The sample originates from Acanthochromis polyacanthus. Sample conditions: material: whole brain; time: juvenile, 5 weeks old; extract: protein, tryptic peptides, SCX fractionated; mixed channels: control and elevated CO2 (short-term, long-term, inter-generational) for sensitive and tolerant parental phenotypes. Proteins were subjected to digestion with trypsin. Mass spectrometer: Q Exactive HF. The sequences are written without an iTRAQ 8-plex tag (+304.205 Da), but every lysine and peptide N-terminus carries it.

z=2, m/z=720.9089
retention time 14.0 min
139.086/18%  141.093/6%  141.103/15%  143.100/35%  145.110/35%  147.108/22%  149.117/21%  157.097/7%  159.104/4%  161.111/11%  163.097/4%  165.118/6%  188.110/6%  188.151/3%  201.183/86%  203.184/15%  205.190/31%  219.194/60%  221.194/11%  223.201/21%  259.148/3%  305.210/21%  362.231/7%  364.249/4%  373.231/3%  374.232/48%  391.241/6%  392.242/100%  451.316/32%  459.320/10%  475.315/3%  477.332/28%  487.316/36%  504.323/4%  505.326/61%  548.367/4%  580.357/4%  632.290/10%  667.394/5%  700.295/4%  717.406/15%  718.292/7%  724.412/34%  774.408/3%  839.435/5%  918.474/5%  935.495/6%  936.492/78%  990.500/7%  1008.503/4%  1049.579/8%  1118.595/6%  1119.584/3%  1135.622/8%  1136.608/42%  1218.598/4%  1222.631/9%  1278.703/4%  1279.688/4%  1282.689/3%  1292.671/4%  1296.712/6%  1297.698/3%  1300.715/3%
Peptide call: SIPDGSEK
Certainty: very high
Modifications: only the fixed ones | Elemental formula: C48[13C]14H105N15[15N]2O21 | Cleavages seen: 7 of 7 | Observed mass: 1439.803 Da
Labelled peaks:
451.32,y1
580.36,y2
667.39,y3
724.41,y4
839.44,y5
936.49,y6
1049.58,y7
392.24,b1
505.33,b2
717.41,b4
990.50,b7
918.47,y6-18
487.32,b2-18
364.25,a1
477.33,a2
305.21,tag ion